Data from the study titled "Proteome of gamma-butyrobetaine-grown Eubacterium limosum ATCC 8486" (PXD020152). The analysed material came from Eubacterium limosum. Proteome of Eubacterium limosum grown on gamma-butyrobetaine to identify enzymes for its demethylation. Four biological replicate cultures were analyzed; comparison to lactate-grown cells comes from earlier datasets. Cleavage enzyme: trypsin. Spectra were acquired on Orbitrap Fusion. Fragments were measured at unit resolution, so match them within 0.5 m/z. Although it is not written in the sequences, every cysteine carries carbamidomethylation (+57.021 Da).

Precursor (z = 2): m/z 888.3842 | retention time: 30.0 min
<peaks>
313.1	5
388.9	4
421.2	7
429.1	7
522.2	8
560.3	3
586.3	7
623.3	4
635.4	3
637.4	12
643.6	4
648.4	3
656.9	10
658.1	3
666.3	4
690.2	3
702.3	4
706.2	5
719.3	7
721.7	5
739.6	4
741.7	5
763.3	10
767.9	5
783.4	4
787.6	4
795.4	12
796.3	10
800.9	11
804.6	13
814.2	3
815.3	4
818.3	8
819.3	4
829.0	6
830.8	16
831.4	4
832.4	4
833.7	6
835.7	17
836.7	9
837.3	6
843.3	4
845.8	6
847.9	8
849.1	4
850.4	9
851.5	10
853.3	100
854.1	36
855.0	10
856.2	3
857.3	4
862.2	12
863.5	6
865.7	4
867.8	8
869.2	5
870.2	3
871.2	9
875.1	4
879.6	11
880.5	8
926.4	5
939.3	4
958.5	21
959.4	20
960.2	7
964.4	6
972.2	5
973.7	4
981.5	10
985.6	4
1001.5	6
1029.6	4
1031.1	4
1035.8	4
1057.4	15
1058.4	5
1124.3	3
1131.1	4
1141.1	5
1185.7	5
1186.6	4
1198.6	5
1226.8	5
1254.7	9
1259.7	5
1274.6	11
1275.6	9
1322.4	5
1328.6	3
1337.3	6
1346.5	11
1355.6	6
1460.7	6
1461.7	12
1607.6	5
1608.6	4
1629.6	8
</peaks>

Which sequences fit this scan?
APFDCQVYCLTCNK (prob. 99%)

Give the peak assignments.
421.2 (y3) | 522.2 (y4) | 635.4 (y5) | 702.3 (b6-17) | 719.3 (b6) | 795.4 (y6) | 804.6 (y12(2+)) | 818.3 (b7) | 819.3 (b7+i) | 853.3 (y13(2+)) | 879.6 (prec-18(2+)) | 958.5 (y7) | 964.4 (b8-17) | 981.5 (b8) | 1057.4 (y8) | 1058.4 (y8+i) | 1185.7 (y9) | 1186.6 (y9+i) | 1328.6 (y10-17) | 1355.6 (b11) | 1460.7 (y11) | 1607.6 (y12) | 1608.6 (y12+i) | 1629.6 (b13)